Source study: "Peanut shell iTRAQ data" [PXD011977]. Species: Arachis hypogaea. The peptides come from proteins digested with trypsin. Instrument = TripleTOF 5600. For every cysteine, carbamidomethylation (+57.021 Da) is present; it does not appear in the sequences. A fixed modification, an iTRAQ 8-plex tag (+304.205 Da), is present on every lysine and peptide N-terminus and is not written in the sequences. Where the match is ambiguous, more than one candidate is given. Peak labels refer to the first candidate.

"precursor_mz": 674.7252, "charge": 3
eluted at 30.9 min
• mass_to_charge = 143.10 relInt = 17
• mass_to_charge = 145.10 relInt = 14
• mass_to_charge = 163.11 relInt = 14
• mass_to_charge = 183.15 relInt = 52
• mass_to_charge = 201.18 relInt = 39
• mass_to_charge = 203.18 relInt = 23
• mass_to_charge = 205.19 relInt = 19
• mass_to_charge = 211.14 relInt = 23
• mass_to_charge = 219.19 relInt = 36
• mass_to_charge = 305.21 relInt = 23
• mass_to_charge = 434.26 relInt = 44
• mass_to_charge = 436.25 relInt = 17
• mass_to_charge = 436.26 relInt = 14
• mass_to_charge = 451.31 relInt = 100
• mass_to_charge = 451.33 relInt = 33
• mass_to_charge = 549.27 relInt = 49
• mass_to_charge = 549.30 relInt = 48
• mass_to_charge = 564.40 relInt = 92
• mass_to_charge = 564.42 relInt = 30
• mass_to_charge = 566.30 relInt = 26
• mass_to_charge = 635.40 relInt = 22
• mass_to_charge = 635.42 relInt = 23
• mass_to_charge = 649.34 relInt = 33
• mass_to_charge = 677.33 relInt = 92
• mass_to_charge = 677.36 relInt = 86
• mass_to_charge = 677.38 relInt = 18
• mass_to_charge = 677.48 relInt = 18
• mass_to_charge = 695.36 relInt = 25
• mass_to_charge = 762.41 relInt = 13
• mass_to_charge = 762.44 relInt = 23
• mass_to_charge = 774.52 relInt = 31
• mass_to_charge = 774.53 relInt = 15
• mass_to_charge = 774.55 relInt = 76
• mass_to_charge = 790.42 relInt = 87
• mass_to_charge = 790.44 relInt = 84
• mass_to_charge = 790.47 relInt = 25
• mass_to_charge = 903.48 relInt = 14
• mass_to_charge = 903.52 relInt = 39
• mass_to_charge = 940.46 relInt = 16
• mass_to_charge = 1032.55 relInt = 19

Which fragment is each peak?
- y1, 451.31
- y2, 564.40
- b3, 677.33
- b4, 790.42
- b1, 434.26
- a3, 649.34
- intact tag, 305.21
- b6, 1032.55
- y3, 677.48
- y4, 774.53

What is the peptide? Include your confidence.
#1 EDQLLETDPILK (prob. 99%)

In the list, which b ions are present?
b1, b3, b4 and b6.

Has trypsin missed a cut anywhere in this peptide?
None were missed.